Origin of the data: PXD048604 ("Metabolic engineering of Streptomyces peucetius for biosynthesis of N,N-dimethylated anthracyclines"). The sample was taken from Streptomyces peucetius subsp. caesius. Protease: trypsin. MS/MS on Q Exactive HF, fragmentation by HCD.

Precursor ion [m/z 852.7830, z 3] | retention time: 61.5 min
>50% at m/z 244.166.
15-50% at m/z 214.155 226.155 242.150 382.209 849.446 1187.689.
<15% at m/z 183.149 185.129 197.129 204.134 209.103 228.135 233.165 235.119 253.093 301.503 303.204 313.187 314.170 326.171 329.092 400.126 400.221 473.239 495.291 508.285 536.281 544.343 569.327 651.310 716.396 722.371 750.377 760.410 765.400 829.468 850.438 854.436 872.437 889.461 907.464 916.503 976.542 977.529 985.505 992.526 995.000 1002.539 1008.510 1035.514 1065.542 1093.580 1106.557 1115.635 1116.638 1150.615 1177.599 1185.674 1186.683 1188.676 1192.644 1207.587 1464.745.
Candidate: GLLDHDVVWAAAGTPHTVFPLDPK [99%]
Molecular formula: C119H178N30O33 | Monoisotopic mass: 2555.3173 Da | Backbone bonds with an ion: 12 of 23 | Precursor neutral mass: 2555.327 Da
Annotation: {"y2-H2O+": 226.155, "y2+": 244.166, "internal-DVV": 314.170, "internal-PLD": 326.171, "internal-FPLD": 473.239, "a5+": 508.285, "b5+": 536.281, "y5+": 569.327, "b6+": 651.310, "y6+": 716.396, "b7+": 750.377, "b8+": 849.446, "y16++": 854.436, "y8+": 916.503, "b19-H2O++": 985.505, "b9+": 1035.514, "b10+": 1106.557, "y10+": 1150.615, "b11+": 1177.599}